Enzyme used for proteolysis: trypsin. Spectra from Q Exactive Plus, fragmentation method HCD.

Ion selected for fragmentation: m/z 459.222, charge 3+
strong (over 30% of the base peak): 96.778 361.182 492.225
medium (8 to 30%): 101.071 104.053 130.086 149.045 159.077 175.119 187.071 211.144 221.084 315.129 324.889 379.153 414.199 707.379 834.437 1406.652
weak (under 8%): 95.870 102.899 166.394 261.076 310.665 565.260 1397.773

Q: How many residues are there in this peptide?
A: It contains 12 residues.

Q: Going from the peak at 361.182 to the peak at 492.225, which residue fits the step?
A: With a residue mass of 131.040, methionine (M) matches the gap of 131.043.

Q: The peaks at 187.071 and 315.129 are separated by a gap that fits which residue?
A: Observed 128.058, residue mass 128.059, matched to glutamine (Q).

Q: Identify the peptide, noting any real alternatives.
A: DAQVLDELMGER, confident, 99%

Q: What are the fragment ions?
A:
imm Q: 101.071
imm M: 104.053
a2: 159.077
y1: 175.119
b2: 187.071
b3: 315.129
y3: 361.182
b4: 414.199
y4: 492.225

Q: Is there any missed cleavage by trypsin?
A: None were missed.

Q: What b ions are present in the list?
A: b2, b3 and b4.

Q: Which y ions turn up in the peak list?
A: y1, y3 and y4.

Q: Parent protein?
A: Polyribonucleotide nucleotidyltransferase (pnp, Q8X9M3, Escherichia coli), residues 361 to 372.